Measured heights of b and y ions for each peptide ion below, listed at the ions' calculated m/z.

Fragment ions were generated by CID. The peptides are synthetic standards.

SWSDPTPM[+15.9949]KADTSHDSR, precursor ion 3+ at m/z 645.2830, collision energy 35
257.622 , 1 [y4^2]
262.151 , 14 [y2]
274.119 , 20 [b2]
301.138 , 1 [y5^2]
351.662 , 3 [y6^2]
361.151 , 2 [b3]
377.178 , 1 [y3]
476.178 , 8 [b4]
514.237 , 3 [y4]
559.253 , 2 [b10^2]
573.230 , 2 [b5]
582.259 , 2 [y10^2]
601.269 , 4 [y5]
616.766 , 7 [b11^2]
630.786 , 18 [y11^2]
674.278 , 2 [b6]
681.309 , 3 [y12^2]
702.317 , 6 [y6]
729.836 , 87 [y13^2]
779.336 , 2 [b14^2]
787.349 , 18 [y14^2]
817.344 , 4 [y7]
830.865 , 100 [y15^2]
836.849 , 35 [b15^2]
888.381 , 2 [y8]
1232.525 , 1 [b11]

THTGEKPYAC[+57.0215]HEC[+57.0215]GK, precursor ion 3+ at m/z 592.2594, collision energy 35
204.134 , 1 [y2]
239.114 , 34 [b2]
315.637 , 1 [y5^2]
340.162 , 5 [b3]
364.165 , 7 [y3]
395.652 , 2 [y6^2]
431.171 , 1 [y7^2]
493.208 , 5 [y4]
512.702 , 1 [y8^2]
526.226 , 2 [b5]
561.229 , 20 [y9^2]
573.256 , 3 [b10^2]
625.276 , 12 [y10^2]
630.266 , 5 [y5]
641.785 , 1 [b11^2]
654.321 , 3 [b6]
689.798 , 2 [y11^2]
706.307 , 4 [b12^2]
718.308 , 82 [y12^2]
751.373 , 8 [b7]
768.832 , 100 [y13^2]
786.322 , 2 [b13^2]
790.297 , 5 [y6]
814.833 , 8 [b14^2]
861.334 , 5 [y7]
1024.397 , 2 [y8]
1121.450 , 12 [y9]

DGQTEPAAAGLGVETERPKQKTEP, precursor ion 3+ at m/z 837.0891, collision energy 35
301.114 , 1 [b3]
402.162 , 1 [b4]
531.205 , 4 [b5]
730.409 , 1 [y6]
749.897 , 2 [y13^2]
770.332 , 2 [b8]
806.439 , 2 [y14^2]
870.468 , 4 [y16^2]
905.987 , 2 [y17^2]
941.505 , 1 [y18^2]
990.031 , 100 [y19^2]
1054.553 , 15 [y20^2]
1105.077 , 24 [y21^2]